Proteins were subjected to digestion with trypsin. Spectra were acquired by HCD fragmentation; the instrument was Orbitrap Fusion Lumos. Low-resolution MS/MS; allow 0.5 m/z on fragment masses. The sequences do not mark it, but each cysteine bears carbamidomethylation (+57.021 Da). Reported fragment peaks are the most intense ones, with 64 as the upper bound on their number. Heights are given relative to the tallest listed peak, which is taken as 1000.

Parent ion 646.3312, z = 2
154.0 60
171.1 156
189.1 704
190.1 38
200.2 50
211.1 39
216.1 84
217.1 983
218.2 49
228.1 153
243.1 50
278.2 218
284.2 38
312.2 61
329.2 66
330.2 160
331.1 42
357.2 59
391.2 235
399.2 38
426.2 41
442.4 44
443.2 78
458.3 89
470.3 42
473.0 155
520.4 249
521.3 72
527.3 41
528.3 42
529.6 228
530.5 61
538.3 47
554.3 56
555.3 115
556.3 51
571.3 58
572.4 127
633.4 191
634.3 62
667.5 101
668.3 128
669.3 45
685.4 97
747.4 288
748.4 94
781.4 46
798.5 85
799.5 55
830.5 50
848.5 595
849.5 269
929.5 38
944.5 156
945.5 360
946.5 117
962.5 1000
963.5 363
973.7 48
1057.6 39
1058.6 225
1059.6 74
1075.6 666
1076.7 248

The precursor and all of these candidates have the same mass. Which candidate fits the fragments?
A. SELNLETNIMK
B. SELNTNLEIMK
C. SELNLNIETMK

Selected: B, SELNTNLEIMK. The b and y ions that match come to 8 for A, 11 for B and 7 for C.

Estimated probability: 0.99
Assigned peaks:
278.2 y2
391.2 y3
520.4 y4
633.4 y5
747.4 y6
848.5 y7
962.5 y8
1075.6 y9
538.3 y9 2+
217.1 b2
330.2 b3
830.5 y7-H2O
944.5 y8-H2O
945.5 y8-NH3
473.0 y8-H2O 2+
1057.6 y9-H2O
1058.6 y9-NH3
312.2 b3-H2O
426.2 b4-H2O
527.3 b5-H2O
528.3 b5-NH3
189.1 a2
521.3 y4 iso1
634.3 y5 iso1
748.4 y6 iso1
849.5 y7 iso1
946.5 y8-NH3 iso1
963.5 y8 iso1
1059.6 y9-NH3 iso1
1076.7 y9 iso1